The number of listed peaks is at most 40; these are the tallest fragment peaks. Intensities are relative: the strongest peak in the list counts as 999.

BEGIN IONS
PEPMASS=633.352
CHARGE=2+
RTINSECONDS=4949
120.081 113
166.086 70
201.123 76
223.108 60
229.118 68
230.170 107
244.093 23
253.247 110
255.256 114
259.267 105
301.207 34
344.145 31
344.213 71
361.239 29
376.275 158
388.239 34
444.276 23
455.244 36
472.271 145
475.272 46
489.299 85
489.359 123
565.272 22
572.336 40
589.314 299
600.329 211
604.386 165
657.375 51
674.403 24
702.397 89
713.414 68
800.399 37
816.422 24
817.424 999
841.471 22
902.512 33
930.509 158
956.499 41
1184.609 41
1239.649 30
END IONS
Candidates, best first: {"[TMT6plex]-ASSNLDLLGF": 0.99}
Formula: C54[13C]4H93N12[15N]O18; Calculated monoisotopic mass: 1264.6866 Da; Bond coverage: 9 of 9; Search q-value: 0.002; Neutral mass: 1264.689 Da; Peptide ends: one end was not made by the enzyme; Order not fixed by the main ion series: none
Fragment annotation: 120.081 (imm(F)), 166.086 (y1), 201.123 (int. LD-CO), 223.108 (y2), 229.118 (int. LD), 230.170 (whole tag), 301.207 (b1), 388.239 (b2), 475.272 (b3), 589.314 (b4), 674.403 (a5), 702.397 (b5), 800.399 (b6-NH3), 817.424 (b6), 902.512 (a7), 930.509 (b7)

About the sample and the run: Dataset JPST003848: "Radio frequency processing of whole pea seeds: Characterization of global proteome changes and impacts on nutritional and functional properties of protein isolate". Organism: Lathyrus oleraceus subsp. oleraceus. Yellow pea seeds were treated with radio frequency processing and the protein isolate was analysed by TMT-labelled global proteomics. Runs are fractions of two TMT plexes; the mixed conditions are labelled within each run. Sample details: material: seed protein isolate. The proteins were cleaved with trypsin. Measured on Q Exactive.